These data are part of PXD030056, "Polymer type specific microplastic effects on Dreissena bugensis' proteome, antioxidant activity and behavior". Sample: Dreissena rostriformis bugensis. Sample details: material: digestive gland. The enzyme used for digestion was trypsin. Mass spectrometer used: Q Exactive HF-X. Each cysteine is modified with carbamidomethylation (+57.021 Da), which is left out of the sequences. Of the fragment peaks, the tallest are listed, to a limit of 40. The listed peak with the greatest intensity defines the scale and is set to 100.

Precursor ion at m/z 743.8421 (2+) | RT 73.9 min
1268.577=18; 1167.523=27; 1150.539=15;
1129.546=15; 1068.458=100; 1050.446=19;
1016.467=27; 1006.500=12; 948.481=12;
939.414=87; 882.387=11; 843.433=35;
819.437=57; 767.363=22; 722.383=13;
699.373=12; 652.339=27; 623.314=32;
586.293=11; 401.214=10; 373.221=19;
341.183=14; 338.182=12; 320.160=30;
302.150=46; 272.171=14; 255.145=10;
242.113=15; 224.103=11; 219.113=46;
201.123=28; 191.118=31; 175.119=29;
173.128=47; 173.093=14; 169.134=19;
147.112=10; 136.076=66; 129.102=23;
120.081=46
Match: FATVEGDDNSIYR - 0.99
Calculated monoisotopic mass: 1485.6736 Da | Error: -2.6 ppm | Intensity explained: 66% | Bond coverage: 9 of 12 | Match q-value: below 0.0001 | From protein: Armadillo repeat-containing protein 4 (DPMN_123725, A0A9D4GY17) | Residues: 148-160
Assignments: y1+ = 175.119 | y2+ = 338.182 | y5+ = 652.339 | y6+ = 767.363 | y7+ = 882.387 | y8+ = 939.414 | y9+ = 1068.458 | y10+ = 1167.523 | y11+ = 1268.577 | b2+ = 219.113 | b3+ = 320.160 | y9-H2O+ = 1050.446 | b3-H2O+ = 302.150 | b4-H2O+ = 401.214 | a2+ = 191.118 | AT internal = 173.093 | TV-CO internal = 173.128 | TV internal = 201.123 | Imm-F = 120.081 | Imm-Y = 136.076